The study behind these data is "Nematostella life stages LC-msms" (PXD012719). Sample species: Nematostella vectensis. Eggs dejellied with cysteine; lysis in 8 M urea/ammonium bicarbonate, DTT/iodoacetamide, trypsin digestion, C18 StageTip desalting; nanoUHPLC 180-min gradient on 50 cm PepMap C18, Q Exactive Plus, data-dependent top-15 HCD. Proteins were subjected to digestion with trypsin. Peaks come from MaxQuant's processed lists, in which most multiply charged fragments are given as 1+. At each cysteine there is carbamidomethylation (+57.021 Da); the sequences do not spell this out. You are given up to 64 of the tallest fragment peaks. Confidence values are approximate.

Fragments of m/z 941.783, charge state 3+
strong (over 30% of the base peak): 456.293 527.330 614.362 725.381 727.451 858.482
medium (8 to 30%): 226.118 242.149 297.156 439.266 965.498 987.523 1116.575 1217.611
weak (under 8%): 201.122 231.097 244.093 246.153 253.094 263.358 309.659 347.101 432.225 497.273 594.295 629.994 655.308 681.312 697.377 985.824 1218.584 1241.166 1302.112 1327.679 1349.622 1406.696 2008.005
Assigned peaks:
- 246.153: y2 +AR
- 456.293: y4 +PI
- 527.330: y5 +A
- 614.362: y6 +S
- 727.451: y7 +L
- 858.482: y8 +M
- 987.523: y9 +E
- 1116.575: y10 +E
- 1217.611: y11 +T
- 725.381: b7
- 439.266: y4-17
- 594.295: b6-18
- 201.122: a2
- 226.118: internal PQ
- 231.097: internal TE
- 297.156: internal PQA
- 347.101: internal CDA
- 497.273: internal PQALS
Proposed peptide: EVSPQALSLCDAFGMTEEMLSAPIAR, 90%
Molecular formula: C120H195N31O41S3; Monoisotopic mass: 2822.3289 Da; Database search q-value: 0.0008; Source protein: Acyl-coenzyme A oxidase (NEMVEDRAFT_v1g86003, A7RLE0); Residues: 554-579; Organism: Nematostella vectensis; Stretches of unproven order: E1-L7, S8-M15, P23-I24, A25-R26